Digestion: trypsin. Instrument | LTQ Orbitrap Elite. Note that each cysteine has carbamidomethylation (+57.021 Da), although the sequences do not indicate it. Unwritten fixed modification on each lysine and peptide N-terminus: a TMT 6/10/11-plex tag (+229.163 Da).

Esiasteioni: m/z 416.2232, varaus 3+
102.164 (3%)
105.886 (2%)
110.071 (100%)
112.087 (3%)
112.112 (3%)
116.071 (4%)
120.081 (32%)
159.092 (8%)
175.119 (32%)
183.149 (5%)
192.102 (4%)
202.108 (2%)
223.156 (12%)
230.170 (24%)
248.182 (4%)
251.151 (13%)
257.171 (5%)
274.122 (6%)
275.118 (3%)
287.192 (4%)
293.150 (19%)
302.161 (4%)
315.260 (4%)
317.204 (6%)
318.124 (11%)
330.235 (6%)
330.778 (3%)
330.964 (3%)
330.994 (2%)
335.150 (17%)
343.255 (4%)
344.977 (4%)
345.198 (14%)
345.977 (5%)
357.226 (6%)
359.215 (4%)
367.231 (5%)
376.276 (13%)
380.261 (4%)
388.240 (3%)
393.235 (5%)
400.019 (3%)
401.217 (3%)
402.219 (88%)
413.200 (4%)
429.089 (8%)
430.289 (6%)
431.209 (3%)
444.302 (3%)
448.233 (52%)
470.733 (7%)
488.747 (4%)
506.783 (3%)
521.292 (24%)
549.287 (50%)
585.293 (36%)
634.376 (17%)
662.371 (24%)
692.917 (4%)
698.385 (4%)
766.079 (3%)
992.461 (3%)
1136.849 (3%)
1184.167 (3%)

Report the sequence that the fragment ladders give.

With a charge of 3+, the precursor at m/z 416.2232 amounts to 1245.648 Da as a neutral molecule.

y ladder, starting at 19.018 for water plus a proton, read from the C-terminus:
y1 175.119: +156.101 = R
y2 335.150: +160.031 = C(+57.02)
y3 448.233: +113.083 = L/I
y4 585.293: +137.060 = H
Beyond the last y ion, up to the whole peptide (MH+): 661.36 = an unassigned stretch

b-ion ladder, read starting at the N-terminus, from a single proton (1.007):
b1 287.192: +286.185 = G with the terminal +229.16
b2 402.219: +115.027 = D
b3 549.287: +147.068 = F
b4 662.371: +113.084 = L/I

Peptide match GDFLHLCR; calc. mass 1245.649 Da. Telling L from I takes more than these masses.

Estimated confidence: 0.99
Fragment matches: 110.071: H immonium, 112.087: R-NH3 immonium, 120.081: F immonium, 175.119: y1+, 223.156: int. LH-CO, 230.170: tag ion, 251.151: int. LH, 274.122: int. LC, 287.192: b1+, 293.150: y4++, 318.124: y2-NH3+, 335.150: y2+, 402.219: b2+, 431.209: y3-NH3+, 448.233: y3+, 521.292: a3+, 549.287: b3+, 585.293: y4+, 634.376: a4+, 662.371: b4+